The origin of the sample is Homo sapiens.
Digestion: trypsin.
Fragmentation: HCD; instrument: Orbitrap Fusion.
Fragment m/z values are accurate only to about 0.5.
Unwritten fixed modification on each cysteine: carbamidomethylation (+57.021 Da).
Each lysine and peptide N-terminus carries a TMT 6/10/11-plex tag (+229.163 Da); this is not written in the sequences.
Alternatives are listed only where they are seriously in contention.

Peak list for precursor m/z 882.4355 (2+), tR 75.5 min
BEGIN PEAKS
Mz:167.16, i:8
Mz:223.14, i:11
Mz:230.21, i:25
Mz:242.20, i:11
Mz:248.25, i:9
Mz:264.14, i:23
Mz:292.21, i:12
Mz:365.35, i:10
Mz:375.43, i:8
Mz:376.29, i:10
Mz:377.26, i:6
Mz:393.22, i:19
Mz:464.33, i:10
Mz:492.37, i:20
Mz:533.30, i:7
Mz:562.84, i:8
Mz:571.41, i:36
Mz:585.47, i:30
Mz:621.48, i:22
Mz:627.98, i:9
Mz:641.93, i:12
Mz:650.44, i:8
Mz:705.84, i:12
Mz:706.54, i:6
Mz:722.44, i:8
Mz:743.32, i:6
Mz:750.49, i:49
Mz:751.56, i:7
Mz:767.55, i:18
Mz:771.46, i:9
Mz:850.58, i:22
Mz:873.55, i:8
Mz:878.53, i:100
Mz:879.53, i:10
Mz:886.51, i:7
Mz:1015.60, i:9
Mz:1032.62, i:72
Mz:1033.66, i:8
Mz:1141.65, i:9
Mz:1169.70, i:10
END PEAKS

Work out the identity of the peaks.
223.14: y2; 365.35: a1; 393.22: b1; 464.33: y4-H2O or a2; 492.37: b2; 585.47: b8(2+); 621.48: b3; 627.98: y11-H2O(2+); 641.93: b9(2+); 722.44: a4; 750.49: b4; 751.56: b4 13C; 771.46: y7-H2O or b11(2+); 850.58: a5; 873.55: precursor-H2O(2+); 878.53: b5; 879.53: b5 13C; 886.51: y8; 1015.60: b7-NH3; 1032.62: b7; 1033.66: b7 13C; 1141.65: a8; 1169.70: b8

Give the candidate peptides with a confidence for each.
YVEEQPGHLQMGF, almost certain

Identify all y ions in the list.
y2 and y8.

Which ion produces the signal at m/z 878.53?
The ion at m/z 878.53 is b5, corresponding to the first 5 residues (YVEEQ), charge 1+.

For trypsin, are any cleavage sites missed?
Missed sites: 0.